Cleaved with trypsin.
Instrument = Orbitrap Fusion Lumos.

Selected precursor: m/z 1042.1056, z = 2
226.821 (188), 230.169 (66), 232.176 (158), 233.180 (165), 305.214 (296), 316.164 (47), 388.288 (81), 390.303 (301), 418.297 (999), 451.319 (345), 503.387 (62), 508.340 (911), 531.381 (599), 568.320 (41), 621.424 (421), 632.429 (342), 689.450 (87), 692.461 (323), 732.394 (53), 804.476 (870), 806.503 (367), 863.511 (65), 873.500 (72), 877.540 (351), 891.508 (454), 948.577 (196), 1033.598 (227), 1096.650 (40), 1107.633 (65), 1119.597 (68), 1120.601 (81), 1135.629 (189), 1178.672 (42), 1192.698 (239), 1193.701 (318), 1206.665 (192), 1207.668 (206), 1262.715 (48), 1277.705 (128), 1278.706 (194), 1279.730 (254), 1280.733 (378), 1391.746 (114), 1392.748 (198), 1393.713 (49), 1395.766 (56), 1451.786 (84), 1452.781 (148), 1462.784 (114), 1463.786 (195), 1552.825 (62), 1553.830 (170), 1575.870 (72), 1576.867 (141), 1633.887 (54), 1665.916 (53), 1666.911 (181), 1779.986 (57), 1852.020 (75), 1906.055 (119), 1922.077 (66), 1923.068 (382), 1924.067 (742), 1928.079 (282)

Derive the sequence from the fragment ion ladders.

Since the precursor at m/z 1042.1056 has charge 2+, its neutral mass is 2082.197 Da.

y-ion series, C-terminus onward, starting at 19.018 (water plus a proton):
y1 451.319: +432.301 = K(+304.21)
y2 508.340: +57.021 = G
y3 621.424: +113.084 = L/I
y4 692.461: +71.037 = A
y5 806.503: +114.042 = N
y6 877.540: +71.037 = A
y7 948.577: +71.037 = A
y9 1192.698: +244.121 = tentatively F + P, or L/I + M, order unknown
y10 1279.730: +87.032 = S
y12 1451.786: +172.056 = tentatively D + G, order unknown
y13 1552.825: +101.039 = T
y14 1665.916: +113.091 = L/I
From: last y ion; to: whole peptide (MH+); difference: 417.29 = L/I with the terminal +304.21

b-ion ladder, read starting at the N-terminus, from a single proton (1.007):
b1 418.297: +417.290 = L/I with the terminal +304.21
b2 531.381: +113.084 = L/I
b3 632.429: +101.048 = T
b4 689.450: +57.021 = G
b5 804.476: +115.026 = D
b6 891.508: +87.032 = S
b8 1135.629: +244.121 = tentatively F + P, or L/I + M, order unknown
b9 1206.665: +71.036 = A
b10 1277.705: +71.040 = A
b11 1391.746: +114.041 = N
b12 1462.784: +71.038 = A
b13 1575.870: +113.086 = L/I
From the last b ion to the whole peptide (MH+ - H2O): 489.32 = tentatively G + K(+304.21), order unknown

Combined: (+304.21)-LLTGDS<244.121>AANALGK(+304.21). These steps give only the mass of each gap. Each L may be isoleucine.

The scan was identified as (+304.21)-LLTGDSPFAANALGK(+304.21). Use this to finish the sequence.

244.121: PF, 244.121 by calculation
Its calculated mass is 2082.197 Da, and the precursor gives 2082.197.

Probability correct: 99%
Assignments: 418.30 [b1], 508.34 [y2], 804.48 [b5], 531.38 [b2], 891.51 [b6], 621.42 [y3], 1280.73 [y10 isotope], 806.50 [y5], 877.54 [y6], 451.32 [y1], 632.43 [b3], 692.46 [y4], 1193.70 [y9 isotope], 390.30 [a1], 305.21 [intact tag], 1279.73 [y10], 1192.70 [y9], 1033.60 [precursor-NH3^2], 1207.67 [b9 isotope], 948.58 [y7], 1463.79 [b12 isotope], 1278.71 [b10 isotope], 1206.67 [b9], 1135.63 [b8], 1452.78 [y12 isotope], 1277.71 [b10], 1462.78 [b12], 1391.75 [b11], 689.45 [b4], 1451.79 [y12], 1575.87 [b13], 873.50 [b6-H2O], 863.51 [a6], 1107.63 [a8], 503.39 [a2], 1552.83 [y13], 1665.92 [y14], 316.16 [int. PFA], 1178.67 [a9]